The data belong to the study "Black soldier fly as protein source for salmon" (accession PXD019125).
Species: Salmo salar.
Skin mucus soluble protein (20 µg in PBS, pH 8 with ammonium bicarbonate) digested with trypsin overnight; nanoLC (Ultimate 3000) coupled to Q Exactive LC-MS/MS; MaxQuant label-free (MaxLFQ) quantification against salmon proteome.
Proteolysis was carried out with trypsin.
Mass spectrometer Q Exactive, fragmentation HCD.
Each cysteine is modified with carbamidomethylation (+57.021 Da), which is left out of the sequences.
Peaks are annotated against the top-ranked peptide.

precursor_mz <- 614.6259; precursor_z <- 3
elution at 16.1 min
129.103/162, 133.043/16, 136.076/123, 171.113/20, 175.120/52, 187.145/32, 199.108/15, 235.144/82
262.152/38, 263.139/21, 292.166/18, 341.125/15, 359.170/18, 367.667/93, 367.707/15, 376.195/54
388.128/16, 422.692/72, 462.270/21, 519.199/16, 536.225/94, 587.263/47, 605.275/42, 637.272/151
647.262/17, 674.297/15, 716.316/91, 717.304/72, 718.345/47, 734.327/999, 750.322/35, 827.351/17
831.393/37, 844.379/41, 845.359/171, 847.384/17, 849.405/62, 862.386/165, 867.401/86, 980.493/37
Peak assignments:
  175.120 y1
  262.152 y2
  376.195 y3
  536.225 y4
  637.272 y5
  734.327 y6
  367.667 y6^2+
  862.386 y7
  263.139 b2
  462.270 b4
  867.401 b8
  980.493 b9
  359.170 y3-NH3
  519.199 y4-NH3
  716.316 y6-H2O
  717.304 y6-NH3
  844.379 y7-H2O
  845.359 y7-NH3
  422.692 y7-H2O^2+
  605.275 b5-NH3
  235.144 a2
  171.113 int(PT-CO)
  199.108 int(PT)
  292.166 int(YK)
  133.043 Imm-C(cam)
  136.076 Imm-Y
Ranked matches: {"VYKACGSTIQPTCNSR": "very high, 99%"}
Modifications: only the fixed ones; Formula: C75H124N24O26S2; Share of listed intensity explained: 83%; Bond coverage: 10 of 15; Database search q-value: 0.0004